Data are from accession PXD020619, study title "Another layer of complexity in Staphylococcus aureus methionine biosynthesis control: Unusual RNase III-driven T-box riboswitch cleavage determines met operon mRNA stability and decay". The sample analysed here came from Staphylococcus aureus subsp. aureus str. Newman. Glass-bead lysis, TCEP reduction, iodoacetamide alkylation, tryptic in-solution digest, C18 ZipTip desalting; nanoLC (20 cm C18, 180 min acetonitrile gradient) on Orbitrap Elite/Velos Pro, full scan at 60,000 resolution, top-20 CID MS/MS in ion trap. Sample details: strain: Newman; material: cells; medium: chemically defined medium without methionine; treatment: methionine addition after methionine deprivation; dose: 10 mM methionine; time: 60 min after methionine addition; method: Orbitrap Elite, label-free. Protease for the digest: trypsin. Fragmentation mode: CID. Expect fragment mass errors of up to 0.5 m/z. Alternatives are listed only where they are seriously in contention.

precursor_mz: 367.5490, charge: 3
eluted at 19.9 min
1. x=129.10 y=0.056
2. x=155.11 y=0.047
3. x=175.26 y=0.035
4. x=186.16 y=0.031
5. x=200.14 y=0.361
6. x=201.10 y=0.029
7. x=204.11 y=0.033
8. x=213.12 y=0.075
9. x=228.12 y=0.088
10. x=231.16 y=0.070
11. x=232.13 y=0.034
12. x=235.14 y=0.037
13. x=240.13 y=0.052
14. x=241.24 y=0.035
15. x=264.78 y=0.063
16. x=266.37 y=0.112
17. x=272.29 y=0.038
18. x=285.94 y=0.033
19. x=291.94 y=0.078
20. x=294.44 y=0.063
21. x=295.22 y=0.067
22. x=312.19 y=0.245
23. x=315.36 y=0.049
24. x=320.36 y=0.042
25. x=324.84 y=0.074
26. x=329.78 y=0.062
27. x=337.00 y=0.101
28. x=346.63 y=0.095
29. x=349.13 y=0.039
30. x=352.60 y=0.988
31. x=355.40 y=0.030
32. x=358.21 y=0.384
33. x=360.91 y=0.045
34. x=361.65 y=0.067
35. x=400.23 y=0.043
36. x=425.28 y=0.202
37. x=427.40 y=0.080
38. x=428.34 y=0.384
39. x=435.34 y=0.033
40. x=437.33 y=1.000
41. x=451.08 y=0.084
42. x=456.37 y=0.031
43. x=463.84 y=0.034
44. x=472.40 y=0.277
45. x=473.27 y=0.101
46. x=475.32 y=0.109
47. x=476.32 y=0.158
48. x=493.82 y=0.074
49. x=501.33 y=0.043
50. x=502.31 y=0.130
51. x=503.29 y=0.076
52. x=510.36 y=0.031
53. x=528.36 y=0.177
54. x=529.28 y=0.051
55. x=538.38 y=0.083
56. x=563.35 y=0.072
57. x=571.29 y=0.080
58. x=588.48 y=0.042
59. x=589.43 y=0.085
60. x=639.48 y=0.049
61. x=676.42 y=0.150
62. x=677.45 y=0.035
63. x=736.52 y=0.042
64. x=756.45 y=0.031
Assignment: [Carbamidomethyl]-GLHPTLIHR
Confidence in the match: favoured, 80%
Next best: anything else - outside chance, 20%
Measured neutral mass: 1099.625 Da
Annotated peaks:
- 312.19: y2 +HR
- 425.28: y3 +I
- 538.38: y4 +L
- 639.48: y5 +T
- 320.36: y5++
- 736.52: y6 +P
- 437.33: y7++ +H
- 493.82: y8++ +L
- 228.12: b2 +[Carbamidomethyl]-GL
- 563.35: b5 +HPT
- 676.42: b6 +L
- 463.84: b8++ +IH
- 428.34: y7-H2O++
- 200.14: a2
- 677.45: b6 iso1